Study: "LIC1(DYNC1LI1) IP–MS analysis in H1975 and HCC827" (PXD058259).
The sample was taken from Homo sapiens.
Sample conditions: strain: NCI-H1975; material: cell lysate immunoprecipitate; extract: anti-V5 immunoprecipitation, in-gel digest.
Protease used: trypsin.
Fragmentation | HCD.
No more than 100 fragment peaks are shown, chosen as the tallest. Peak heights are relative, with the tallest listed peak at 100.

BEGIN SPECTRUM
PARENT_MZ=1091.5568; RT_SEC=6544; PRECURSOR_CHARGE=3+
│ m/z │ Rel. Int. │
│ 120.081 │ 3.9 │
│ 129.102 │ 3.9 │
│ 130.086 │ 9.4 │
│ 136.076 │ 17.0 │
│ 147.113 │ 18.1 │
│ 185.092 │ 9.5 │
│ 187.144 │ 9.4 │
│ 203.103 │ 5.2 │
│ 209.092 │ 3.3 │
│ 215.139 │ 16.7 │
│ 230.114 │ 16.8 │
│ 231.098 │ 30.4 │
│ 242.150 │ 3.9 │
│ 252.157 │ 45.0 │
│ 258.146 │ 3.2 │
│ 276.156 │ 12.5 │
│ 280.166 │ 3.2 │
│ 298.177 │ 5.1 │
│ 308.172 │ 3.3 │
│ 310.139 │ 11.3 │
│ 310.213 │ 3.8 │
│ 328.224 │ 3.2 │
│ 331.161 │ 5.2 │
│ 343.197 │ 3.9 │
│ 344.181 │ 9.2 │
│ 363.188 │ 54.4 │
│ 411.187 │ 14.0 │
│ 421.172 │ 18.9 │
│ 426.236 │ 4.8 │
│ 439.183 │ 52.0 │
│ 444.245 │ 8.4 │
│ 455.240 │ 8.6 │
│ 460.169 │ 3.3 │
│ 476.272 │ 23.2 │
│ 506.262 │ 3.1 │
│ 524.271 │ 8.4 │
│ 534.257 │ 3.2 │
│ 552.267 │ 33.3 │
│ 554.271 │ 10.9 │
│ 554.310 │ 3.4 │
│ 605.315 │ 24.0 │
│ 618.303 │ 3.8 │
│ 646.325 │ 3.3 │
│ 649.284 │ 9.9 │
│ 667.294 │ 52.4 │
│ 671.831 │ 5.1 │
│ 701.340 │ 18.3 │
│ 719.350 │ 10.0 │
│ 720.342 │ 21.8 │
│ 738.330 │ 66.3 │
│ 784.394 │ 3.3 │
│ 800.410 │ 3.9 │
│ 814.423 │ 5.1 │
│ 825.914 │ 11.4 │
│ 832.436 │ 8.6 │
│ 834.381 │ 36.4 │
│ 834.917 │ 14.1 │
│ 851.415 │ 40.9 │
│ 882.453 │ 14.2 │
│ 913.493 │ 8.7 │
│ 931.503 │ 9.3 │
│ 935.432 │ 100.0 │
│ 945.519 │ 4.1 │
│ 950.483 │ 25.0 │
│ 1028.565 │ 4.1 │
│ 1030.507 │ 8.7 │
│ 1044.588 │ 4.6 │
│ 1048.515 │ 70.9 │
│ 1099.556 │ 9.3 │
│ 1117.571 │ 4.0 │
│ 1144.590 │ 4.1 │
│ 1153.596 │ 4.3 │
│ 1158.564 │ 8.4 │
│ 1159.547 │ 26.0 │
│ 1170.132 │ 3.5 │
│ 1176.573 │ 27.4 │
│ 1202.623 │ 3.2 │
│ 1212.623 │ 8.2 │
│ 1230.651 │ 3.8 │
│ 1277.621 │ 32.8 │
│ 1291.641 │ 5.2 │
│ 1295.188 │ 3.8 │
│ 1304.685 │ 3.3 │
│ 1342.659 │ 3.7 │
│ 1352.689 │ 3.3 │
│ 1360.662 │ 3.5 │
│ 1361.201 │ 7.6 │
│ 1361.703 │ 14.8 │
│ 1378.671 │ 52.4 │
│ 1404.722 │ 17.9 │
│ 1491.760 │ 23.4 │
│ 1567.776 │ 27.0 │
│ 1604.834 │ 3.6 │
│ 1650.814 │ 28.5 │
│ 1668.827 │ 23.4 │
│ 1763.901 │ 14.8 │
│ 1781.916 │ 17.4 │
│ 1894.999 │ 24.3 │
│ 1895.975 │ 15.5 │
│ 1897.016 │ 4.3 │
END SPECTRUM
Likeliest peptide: [Gln->pyro-Glu]-QPTELDALVFGHLYTILTTQLTNDELSEK
Est. probability: 0.99
Precursor error: -0.4 ppm
Cleavages seen: 25 of 28
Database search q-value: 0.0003
Organism: Homo sapiens
Neutral mass: 3271.649 Da
Fragment matches: immonium F (120.081); y1-H2O (129.102); y1-NH3 (130.086); immonium Y (136.076); y1 (147.113); int(TT-H2O) (185.092); int(TI-CO) (187.144); int(TT) (203.103); b2 (209.092); int(TI) (215.139); int(TQ) (230.114); int(TE) (231.098); int(QL) (242.150); y2-H2O (258.146); y2 (276.156); int(GHL) (308.172); b3 (310.139); int(TIL-H2O) (310.213); int(TIL) (328.224); int(TTQ) (331.161); int(TQL) (343.197); int(TEL) (344.181); y3 (363.188); a4 (411.187); b4-H2O (421.172); b4 (439.183); int(LTTQ) (444.245); int(FGHL) (455.240); int(TNDE) (460.169); y4 (476.272); a5 (524.271); b5-H2O (534.257); b5 (552.267); y5 (605.315); b12^2 (646.325); b6-H2O (649.284); b6 (667.294); y6 (720.342); b7 (738.330); b14^2 (784.394); b15-H2O^2 (825.914); y7 (834.381); b15^2 (834.917); b8 (851.415); b16-H2O^2 (882.453); y8 (935.432); b9 (950.483); y9-H2O (1030.507); y9 (1048.515); y10-H2O (1158.564); y10-NH3 (1159.547); y10 (1176.573); y21-H2O^2 (1202.623); y11 (1277.621); b12 (1291.641); y23-NH3^2 (1295.188); y24-NH3^2 (1352.689); y12-H2O (1360.662); y24^2 (1361.201); y24^2 M+1 (1361.703); y12 (1378.671); b13 (1404.722); y13 (1491.760); b14 (1567.776); y14 (1604.834); b15-H2O (1650.814); b15 (1668.827); b16-H2O (1763.901); b16 (1781.916); b17 (1894.999)